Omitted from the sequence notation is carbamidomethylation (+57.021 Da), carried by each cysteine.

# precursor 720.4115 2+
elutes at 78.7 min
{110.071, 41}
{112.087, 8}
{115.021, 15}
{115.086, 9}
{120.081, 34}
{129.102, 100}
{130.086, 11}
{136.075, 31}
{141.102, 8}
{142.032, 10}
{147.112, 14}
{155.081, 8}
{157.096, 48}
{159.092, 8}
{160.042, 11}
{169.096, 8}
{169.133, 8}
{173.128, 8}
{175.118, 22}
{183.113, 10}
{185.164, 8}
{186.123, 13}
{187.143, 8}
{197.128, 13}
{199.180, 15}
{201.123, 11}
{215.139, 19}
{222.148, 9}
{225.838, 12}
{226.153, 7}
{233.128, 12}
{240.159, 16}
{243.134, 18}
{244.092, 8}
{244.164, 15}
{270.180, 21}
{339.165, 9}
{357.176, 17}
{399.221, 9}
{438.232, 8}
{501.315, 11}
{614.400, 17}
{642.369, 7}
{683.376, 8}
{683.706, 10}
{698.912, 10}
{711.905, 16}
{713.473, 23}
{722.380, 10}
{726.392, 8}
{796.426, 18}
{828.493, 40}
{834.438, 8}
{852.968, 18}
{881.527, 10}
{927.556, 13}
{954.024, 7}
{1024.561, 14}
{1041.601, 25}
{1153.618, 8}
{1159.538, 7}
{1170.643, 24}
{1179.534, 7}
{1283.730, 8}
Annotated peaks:
147.11 → y1 +K
244.16 → y2 +P
501.32 → y4 +TR
614.40 → y5 +I
713.47 → y6 +V
828.49 → y7 +D
927.56 → y8 +V
1041.60 → y9 +N
1170.64 → y10 +E
1283.73 → y11 +I
642.37 → y11 2+
157.10 → b1 +[Carbamyl]-I
270.18 → b2 +I
399.22 → b3 +E
130.09 → y1-NH3
226.15 → y2-H2O
1153.62 → y10-NH3
129.10 → a1
711.91 → precursor-NH3 2+
187.14 → internal IT-CO
197.13 → internal IT-H2O
215.14 → internal IT
243.13 → internal IE
244.09 → internal EN
339.17 → internal IEN-H2O
357.18 → internal IEN
112.09 → imm R-NH3
Hits:
1. [Carbamyl]-IIENVDVITRPK, probability 90%
Modifications: carbamylation on the N-terminus
Mass error: -4.1 ppm
Intensity explained: 52%
Backbone bonds with an ion: 10 of 11
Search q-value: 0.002
Protein match: Actin-related protein 8 (ACTR8, Q9H981)
Protein positions: 566-577
Taxon: Homo sapiens
Precursor neutral mass: 1438.808 Da
Order not fixed by the main ion series: T9-R10

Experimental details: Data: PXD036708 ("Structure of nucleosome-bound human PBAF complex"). Sample organism: Homo sapiens. Sample conditions: strain: Expi293F; material: purified recombinant PBAF complex bound to acetylated nucleosome; treatment: DSS cross-linking with ADP-BeF3. Proteolysis: trypsin. The fragmentation method was HCD, and the measurements were made on Q Exactive.